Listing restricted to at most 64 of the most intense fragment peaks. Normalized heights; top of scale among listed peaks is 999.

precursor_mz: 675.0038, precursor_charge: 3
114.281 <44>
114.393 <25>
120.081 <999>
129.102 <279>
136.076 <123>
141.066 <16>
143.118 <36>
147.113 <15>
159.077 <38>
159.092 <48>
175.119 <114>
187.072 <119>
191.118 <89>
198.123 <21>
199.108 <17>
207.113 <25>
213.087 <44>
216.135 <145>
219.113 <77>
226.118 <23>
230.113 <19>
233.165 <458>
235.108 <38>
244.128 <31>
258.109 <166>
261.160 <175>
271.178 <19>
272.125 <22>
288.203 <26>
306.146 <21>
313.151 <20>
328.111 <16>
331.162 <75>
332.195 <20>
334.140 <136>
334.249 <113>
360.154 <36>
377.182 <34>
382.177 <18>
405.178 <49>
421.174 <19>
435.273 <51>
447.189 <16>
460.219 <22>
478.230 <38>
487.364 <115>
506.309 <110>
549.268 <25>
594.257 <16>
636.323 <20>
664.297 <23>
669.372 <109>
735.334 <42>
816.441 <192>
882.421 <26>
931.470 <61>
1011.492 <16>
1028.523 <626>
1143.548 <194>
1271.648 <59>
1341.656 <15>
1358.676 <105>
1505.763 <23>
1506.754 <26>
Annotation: y1 (175.119), y2 (288.203), y3 (435.273), y4 (506.309), y5 (669.372), y6 (816.441), y7 (931.470), y8 (1028.523), y9 (1143.548), y10 (1271.648), y10^2 (636.323), y11 (1358.676), b2 (261.160), b3 (332.195), y2-17 (271.178), y8-17 (1011.492), y11-17 (1341.656), a2 (233.165), int(AD-28) (159.077), int(AD) (187.072), int(FA-28) (191.118), int(SK-18) (198.123), int(FS-28) (207.113), int(DP) (213.087), int(SK) (216.135), int(FA) (219.113), int(FS) (235.108), int(KD) (244.128), int(ADA) (258.109), int(AFS) (306.146), int(SKD-18) (313.151), int(SKD) (331.162), int(FAD) (334.140), int(PDF) (360.154), int(FYA) (382.177), int(FADA) (405.178), int(DAFS) (421.174), int(FSKD) (478.230), int(PDFYA) (594.257), immonium F (120.081), immonium Y (136.076)
Hits:
  LFADAFSKDPDFYAFIR | confident
Formula: C98H135N21O26
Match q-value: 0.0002
Precursor neutral mass: 2021.990 Da

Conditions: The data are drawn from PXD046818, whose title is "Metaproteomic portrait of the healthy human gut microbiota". The sample: organism: human gut metagenome; material: feces; clinical group: healthy. enzyme=trypsin. Instrument: orbitrap (fragmentation by HCD).